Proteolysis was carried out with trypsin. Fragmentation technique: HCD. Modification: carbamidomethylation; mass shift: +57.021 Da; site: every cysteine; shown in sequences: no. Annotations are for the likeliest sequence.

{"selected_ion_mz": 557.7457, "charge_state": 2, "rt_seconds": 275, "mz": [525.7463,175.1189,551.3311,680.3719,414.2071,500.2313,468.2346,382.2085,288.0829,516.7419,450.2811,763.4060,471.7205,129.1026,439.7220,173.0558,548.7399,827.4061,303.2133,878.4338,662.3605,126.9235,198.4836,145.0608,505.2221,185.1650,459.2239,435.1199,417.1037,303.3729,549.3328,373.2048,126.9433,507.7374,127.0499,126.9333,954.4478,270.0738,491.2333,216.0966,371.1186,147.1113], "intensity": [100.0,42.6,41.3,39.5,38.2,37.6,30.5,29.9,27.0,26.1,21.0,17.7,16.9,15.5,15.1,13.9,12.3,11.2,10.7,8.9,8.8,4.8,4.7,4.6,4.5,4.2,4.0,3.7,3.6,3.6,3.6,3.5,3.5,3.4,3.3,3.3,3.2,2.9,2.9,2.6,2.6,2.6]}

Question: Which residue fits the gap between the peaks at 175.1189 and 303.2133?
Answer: A difference of 128.0944 is observed; it matches lysine (K), residue mass 128.0950.

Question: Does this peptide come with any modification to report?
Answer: Yes, report oxidation on M4.

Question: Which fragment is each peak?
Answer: 175.1189 is y1 +R, 303.2133 is y2 +K, 450.2811 is y3 +F, 551.3311 is y4 +T, 680.3719 is y5 +E, 827.4061 is y6 +M(+15.99), 414.2071 is y6²⁺, 471.7205 is y7²⁺ +D, 500.2313 is y8²⁺ +G, 173.0558 is b2 +DG, 288.0829 is b3 +D, 435.1199 is b4 +M(+15.99), 662.3605 is y5-H2O, 763.4060 is y6-CH4SO, 382.2085 is y6-CH4SO²⁺, 878.4338 is y7-CH4SO, 439.7220 is y7-CH4SO²⁺, 468.2346 is y8-CH4SO²⁺, 270.0738 is b3-H2O, 371.1186 is b4-CH4SO, 417.1037 is b4-H2O, 145.0608 is a2, 525.7463 is p-CH4SO²⁺, 548.7399 is p-H2O²⁺

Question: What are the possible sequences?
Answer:
- DGDM(+15.99)ETFKR, probability 0.99

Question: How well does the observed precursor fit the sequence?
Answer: A theoretical m/z of 557.7453 puts the error at +0.7 ppm.

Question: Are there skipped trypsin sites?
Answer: The peptide has 1, after K8.

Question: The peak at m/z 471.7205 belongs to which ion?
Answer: The ion at m/z 471.7205 is y7²⁺, corresponding to the last 7 residues (DMETFKR), charge 2+.